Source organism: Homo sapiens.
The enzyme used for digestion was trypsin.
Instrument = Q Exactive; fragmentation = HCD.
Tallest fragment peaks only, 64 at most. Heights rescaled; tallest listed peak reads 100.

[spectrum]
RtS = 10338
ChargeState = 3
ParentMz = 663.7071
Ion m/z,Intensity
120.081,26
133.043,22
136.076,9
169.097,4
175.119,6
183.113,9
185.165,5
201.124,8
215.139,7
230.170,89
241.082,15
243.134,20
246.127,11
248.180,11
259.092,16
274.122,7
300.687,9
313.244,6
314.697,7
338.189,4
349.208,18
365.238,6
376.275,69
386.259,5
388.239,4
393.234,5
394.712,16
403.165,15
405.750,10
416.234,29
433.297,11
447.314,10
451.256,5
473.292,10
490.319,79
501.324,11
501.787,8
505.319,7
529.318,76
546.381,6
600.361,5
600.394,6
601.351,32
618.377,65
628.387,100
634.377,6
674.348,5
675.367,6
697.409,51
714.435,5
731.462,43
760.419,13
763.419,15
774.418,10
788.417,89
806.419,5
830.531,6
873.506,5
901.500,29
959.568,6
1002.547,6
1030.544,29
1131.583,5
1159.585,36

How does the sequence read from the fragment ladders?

The precursor is at m/z 663.7071, its charge is 3+, and its neutral mass is 1988.099 Da.

With water plus a proton (19.018) as the starting point, the y ladder from the C-terminus reads:
y1 376.275: +357.257 = K(+229.16)
y2 490.319: +114.044 = N
y3 618.377: +128.058 = Q
y4 731.462: +113.085 = L/I
y5 830.531: +99.069 = V
y6 959.568: +129.037 = E
What remains between the final y ion and the whole peptide (MH+)? 1029.54 = a gap of unknown composition

Reading the b ions from the N-terminus, with a proton (1.007) as the start:
b 416.234: +415.227 = a gap that could be W, or A + D, or E + G, after taking off the terminal +229.16
b 529.318: +113.084 = L/I
b 628.387: +99.069 = V
b 788.417: +160.030 = C(+57.02)
b 901.500: +113.083 = L/I
b 1030.544: +129.044 = E
b 1159.585: +129.041 = E

Reading, N- to C-terminus: {415.227}LVC[Carbamidomethyl]LEEVLQNK[TMT6plex] (unresolved stretches are given as masses). I and L are not distinguished.

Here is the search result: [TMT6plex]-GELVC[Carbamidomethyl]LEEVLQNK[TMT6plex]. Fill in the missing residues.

415.227 Da is [TMT6plex]-GE, whose residues add up to 415.227.
Whole peptide: calculated 1988.102 Da, measured 1988.099.

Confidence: almost certain, 99%
Peaks accounted for:
- 628.387: b4
- 788.417: b5
- 230.170: whole tag
- 490.319: y2
- 529.318: b3
- 376.275: y1
- 618.377: y3
- 731.462: y4
- 1159.585: b8
- 601.351: y8++
- 416.234: b2
- 901.500: b6
- 1030.544: b7
- 133.043: imm. C(cam)
- 243.134: int. EL
- 259.092: int. EE
- 241.082: int. EE-H2O
- 403.165: int. C[Carbamidomethyl]LE
- 760.419: a5
- 246.127: int. C[Carbamidomethyl]L-CO
- 501.324: a3
- 473.292: y2-NH3
- 215.139: int. EL-CO
- 274.122: int. C[Carbamidomethyl]L
- 830.531: y5
- 959.568: y6
- 600.394: a4
- 1002.547: a7
- 714.435: y4-NH3
- 873.506: a6
- 388.239: a2